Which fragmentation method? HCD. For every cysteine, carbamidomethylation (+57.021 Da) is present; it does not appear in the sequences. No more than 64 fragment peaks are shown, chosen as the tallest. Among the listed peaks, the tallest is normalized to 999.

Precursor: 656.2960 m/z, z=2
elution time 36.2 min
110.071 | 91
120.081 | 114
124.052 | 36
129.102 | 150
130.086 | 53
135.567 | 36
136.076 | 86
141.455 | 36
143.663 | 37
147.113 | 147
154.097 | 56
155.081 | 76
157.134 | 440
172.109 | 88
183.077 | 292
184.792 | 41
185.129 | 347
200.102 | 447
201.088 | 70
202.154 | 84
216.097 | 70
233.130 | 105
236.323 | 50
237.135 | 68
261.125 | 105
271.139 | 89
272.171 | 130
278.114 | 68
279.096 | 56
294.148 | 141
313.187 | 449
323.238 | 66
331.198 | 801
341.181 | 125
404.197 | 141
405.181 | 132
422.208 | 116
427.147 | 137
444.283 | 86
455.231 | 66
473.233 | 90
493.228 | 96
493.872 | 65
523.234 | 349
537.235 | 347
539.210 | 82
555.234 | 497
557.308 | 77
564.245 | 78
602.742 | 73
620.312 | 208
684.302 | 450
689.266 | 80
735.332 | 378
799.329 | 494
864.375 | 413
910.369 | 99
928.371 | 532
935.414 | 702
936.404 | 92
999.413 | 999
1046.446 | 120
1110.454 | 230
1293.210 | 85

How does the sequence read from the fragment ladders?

In neutral form, the 2+ precursor at m/z 656.2960 has a mass of 1310.577 Da.

y ladder, starting at 19.018 for water plus a proton, read from the C-terminus:
y1 147.113: +128.095 = K
y2 294.148: +147.035 = M(+15.99)
y3 422.208: +128.060 = Q
y4 537.235: +115.027 = D
y5 684.302: +147.067 = F
y6 799.329: +115.027 = D
y7 928.371: +129.042 = E
y8 999.413: +71.042 = A
From the last y ion up to MH+: 312.17 = a gap that this step does not resolve

In the b series, reading runs from the N-terminus and begins at a proton (1.007):
b2 185.129: +184.122 = possibly A + L/I
b3 313.187: +128.058 = Q

From these steps alone: {184.122}QAEDFDQM[+15.9949]K.

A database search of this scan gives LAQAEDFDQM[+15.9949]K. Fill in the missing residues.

LA accounts for the 184.122 gap (calc. 184.121).
Calculated mass 1310.581 Da; observed 1310.577 Da.

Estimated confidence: near certain, 99%
Annotation: imm F at 120.081; y1-H2O at 129.102; y1-NH3 at 130.086; y1 at 147.113; a2 at 157.134; int AQ-CO at 172.109; int AE-H2O at 183.077; b2 at 185.129; int AQ at 200.102; int AE at 201.088; int AQA at 271.139; y2 at 294.148; b3 at 313.187; y3-H2O at 404.197; y3-NH3 at 405.181; y3 at 422.208; y4-CH4SO at 473.233; y4 at 537.235; y9-H2O^2+ at 555.234; y9^2+ at 564.245; y5 at 684.302; y6-CH4SO at 735.332; y6 at 799.329; y7-CH4SO at 864.375; y7-H2O at 910.369; y7 at 928.371; y8-CH4SO at 935.414; y8 at 999.413; y9-NH3 at 1110.454